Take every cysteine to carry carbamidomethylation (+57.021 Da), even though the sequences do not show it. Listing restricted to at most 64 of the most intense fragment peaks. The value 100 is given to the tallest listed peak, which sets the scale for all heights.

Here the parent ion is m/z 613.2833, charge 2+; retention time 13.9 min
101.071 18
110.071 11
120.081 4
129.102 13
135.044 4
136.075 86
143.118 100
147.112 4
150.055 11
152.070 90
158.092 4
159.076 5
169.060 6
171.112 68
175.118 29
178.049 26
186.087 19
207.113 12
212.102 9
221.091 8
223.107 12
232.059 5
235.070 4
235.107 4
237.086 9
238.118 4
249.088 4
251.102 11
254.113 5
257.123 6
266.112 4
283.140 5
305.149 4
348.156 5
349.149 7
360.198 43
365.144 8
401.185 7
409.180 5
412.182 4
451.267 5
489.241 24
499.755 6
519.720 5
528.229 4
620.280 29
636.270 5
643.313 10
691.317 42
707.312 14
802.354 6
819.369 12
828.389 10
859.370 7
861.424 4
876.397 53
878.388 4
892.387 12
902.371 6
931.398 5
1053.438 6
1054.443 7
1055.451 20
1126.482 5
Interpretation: VAYGQAM[+15.9949]EGQR
Confidence: 0.99
PTMs: oxidation on M7 | Elemental formula: C50H80N16O18S | Monoisotopic mass: 1224.5557 Da | Error: -3.0 ppm | Explained intensity: 53% | Cleavages seen: 8 of 10 | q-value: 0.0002 | Protein match: Venom factor isoform X1 (LOC106592053, A0ABM3DZ83) | Location: 831-841 | Observed mass: 1224.552 Da | Stretches of unproven order: G4-Q5, G9-Q10
Explained peaks: {"y1": 175.118, "y3": 360.198, "y4": 489.241, "y5": 636.270, "y6": 707.312, "y8": 892.387, "y9": 1055.451, "y9++": 528.229, "y10": 1126.482, "b2": 171.112, "y1-NH3": 158.092, "y6-CH4SO": 643.313, "y7-H2O++": 409.180, "y8-CH4SO": 828.389, "y9-NH3++": 519.720, "a2": 143.118, "int(GQ)": 186.087, "int(AY-CO)": 207.113, "int(YG)": 221.091, "int(AY)": 235.107, "int(GQA)": 257.123, "int(YGQ)": 349.149, "imm(Q)": 101.071, "imm(Y)": 136.075}

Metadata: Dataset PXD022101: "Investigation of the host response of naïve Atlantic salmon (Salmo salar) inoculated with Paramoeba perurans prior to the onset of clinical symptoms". The material is from Salmo salar. The sample: material: blood serum. enzyme=trypsin. For these measurements the instrument was Q Exactive and fragmentation was done by HCD.